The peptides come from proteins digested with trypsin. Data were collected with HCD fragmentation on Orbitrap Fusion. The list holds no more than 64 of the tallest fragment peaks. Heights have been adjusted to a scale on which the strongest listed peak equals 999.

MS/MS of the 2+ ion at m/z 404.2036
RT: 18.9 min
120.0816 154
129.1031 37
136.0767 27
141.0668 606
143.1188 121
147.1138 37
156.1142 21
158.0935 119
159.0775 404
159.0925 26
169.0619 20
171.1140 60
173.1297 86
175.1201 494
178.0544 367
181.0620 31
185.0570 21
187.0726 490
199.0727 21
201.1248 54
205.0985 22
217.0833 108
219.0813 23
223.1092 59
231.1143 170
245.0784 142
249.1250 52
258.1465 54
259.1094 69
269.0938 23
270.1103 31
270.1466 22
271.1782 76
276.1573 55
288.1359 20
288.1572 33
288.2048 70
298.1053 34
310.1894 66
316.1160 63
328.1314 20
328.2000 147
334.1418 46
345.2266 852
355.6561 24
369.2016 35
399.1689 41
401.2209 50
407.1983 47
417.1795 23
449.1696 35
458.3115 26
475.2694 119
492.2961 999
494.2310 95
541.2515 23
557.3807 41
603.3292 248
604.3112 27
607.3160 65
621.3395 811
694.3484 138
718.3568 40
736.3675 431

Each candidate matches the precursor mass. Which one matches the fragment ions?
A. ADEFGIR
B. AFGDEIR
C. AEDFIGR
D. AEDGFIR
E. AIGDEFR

Candidate A.

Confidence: 0.99
Fragment annotation: 120.0816 [imm(F)]; 143.1188 [int. GI-CO]; 158.0935 [y1-NH3]; 159.0775 [a2]; 169.0619 [b2-H2O]; 171.1140 [int. GI]; 175.1201 [y1]; 187.0726 [b2]; 205.0985 [int. FG]; 217.0833 [int. DE-CO]; 245.0784 [int. DE]; 271.1782 [y2-NH3]; 288.2048 [y2]; 298.1053 [b3-H2O]; 316.1160 [b3]; 328.2000 [y3-NH3]; 334.1418 [int. EFG]; 345.2266 [y3]; 449.1696 [int. DEFG]; 475.2694 [y4-NH3]; 492.2961 [y4]; 603.3292 [y5-H2O]; 604.3112 [y5-NH3]; 621.3395 [y5]; 718.3568 [y6-H2O]; 736.3675 [y6]